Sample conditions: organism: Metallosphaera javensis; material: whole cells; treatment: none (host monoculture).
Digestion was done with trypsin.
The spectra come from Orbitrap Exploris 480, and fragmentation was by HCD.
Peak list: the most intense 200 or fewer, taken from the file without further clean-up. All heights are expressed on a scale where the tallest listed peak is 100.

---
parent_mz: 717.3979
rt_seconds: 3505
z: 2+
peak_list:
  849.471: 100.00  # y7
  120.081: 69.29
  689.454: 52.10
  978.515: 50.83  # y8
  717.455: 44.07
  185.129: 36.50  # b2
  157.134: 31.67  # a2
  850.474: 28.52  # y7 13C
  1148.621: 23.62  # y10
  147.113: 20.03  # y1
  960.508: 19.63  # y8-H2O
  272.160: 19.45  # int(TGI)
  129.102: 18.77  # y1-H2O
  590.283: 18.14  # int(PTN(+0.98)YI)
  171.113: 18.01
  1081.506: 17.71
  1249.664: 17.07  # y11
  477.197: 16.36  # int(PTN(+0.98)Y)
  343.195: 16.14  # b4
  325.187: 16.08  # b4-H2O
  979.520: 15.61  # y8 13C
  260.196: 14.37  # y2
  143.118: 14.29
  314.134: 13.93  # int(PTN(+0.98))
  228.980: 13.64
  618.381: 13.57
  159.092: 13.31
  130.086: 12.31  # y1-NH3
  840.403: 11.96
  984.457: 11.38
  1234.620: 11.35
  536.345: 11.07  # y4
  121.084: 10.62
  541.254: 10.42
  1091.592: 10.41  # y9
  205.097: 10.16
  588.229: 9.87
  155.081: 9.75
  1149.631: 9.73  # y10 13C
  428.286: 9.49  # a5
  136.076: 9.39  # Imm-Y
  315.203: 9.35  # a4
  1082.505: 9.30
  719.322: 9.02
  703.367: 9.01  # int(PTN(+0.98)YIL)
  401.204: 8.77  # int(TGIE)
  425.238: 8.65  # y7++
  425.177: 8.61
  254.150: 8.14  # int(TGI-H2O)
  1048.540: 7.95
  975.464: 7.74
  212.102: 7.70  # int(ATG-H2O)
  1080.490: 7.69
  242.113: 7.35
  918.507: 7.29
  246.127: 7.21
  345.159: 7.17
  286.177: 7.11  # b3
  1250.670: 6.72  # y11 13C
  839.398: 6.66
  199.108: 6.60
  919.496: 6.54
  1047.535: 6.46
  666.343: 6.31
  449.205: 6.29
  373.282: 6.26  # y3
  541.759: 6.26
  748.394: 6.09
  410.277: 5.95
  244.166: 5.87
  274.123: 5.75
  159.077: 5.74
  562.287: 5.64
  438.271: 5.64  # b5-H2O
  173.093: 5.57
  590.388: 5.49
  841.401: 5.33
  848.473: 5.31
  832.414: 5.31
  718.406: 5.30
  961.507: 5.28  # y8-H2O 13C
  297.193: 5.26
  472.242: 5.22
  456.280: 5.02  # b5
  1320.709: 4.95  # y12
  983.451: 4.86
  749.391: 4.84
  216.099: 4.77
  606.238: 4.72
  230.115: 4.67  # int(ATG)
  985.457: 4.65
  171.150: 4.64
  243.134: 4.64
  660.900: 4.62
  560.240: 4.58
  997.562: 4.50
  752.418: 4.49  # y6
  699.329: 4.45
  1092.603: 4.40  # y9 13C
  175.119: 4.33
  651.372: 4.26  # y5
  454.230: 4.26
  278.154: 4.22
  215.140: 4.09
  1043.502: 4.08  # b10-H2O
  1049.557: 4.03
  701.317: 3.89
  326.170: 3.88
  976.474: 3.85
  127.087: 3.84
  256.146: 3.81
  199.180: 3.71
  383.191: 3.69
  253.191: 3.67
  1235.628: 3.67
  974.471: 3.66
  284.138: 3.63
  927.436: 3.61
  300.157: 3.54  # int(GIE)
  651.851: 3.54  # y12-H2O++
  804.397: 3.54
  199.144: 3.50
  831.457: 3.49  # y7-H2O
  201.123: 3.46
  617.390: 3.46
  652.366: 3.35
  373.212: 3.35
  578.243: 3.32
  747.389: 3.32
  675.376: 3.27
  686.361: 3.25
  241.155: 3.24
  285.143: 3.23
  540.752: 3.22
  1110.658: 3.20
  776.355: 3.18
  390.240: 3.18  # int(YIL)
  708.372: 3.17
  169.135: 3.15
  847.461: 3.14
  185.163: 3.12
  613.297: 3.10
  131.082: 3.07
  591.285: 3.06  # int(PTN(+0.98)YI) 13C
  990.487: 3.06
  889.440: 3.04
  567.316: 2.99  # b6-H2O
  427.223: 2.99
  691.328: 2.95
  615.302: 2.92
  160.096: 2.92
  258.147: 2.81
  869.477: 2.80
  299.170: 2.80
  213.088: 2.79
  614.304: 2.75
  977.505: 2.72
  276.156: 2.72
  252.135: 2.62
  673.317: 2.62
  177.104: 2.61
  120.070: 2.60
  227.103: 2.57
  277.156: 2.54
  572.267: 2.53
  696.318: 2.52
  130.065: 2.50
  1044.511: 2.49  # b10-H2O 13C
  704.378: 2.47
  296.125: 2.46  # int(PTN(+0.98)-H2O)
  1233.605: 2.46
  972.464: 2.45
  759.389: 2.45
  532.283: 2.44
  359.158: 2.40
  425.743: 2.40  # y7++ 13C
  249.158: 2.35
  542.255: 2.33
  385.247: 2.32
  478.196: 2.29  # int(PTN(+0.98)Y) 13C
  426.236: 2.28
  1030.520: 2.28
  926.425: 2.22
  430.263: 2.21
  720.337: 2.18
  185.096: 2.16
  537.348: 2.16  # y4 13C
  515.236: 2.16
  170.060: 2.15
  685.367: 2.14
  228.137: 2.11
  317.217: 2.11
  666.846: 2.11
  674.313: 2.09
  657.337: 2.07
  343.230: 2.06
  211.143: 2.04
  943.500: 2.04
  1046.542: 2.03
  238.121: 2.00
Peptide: LATGIEPTN(+0.98)YILK
Reliability: near certain
Not ruled out: n/a
Modified residues: deamidation on N9
Elemental formula: C66H108N14O21
Monoisotopic mass: 1432.7813 Da
Precursor mass error: -0.1 ppm
Explained intensity: 45%
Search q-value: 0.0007
Neutral mass: 1432.781 Da
Order not shown by the fragments: none